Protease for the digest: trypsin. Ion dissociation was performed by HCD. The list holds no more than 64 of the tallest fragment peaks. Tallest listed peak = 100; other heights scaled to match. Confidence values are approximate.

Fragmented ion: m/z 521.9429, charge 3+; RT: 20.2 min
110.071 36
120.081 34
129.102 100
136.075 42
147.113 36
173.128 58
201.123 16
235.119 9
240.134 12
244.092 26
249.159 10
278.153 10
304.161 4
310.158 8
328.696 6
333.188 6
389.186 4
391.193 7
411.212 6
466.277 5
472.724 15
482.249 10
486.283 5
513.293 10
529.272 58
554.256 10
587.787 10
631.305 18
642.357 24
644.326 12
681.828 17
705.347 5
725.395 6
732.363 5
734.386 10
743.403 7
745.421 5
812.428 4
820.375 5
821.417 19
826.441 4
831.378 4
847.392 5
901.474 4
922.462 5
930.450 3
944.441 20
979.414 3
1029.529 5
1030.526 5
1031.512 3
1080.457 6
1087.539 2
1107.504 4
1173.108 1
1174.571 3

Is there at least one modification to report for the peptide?
No modification to report.

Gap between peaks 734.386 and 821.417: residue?
gap=87.031; residue=serine (S); residue mass=87.032

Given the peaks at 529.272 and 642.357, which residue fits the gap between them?
Spacing 113.085 -> leucine or isoleucine (L/I), residue mass 113.084.

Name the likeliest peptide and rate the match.
RLGSDLTSAQKEMK
Match confidence: 0.99

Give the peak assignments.
147.113: y1 | 278.153: y2 | 734.386: y6 | 821.417: y7 | 411.212: y7^2 | 922.462: y8 | 529.272: b5 | 642.357: b6 | 743.403: b7 | 901.474: b9 | 1029.529: b10 | 129.102: y1-H2O | 389.186: y3-H2O | 725.395: b7-H2O | 812.428: b8-H2O | 1030.526: b10 isotope

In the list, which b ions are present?
b5, b6, b7, b9 and b10.

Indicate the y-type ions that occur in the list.
y1, y2, y6, y7 and y8.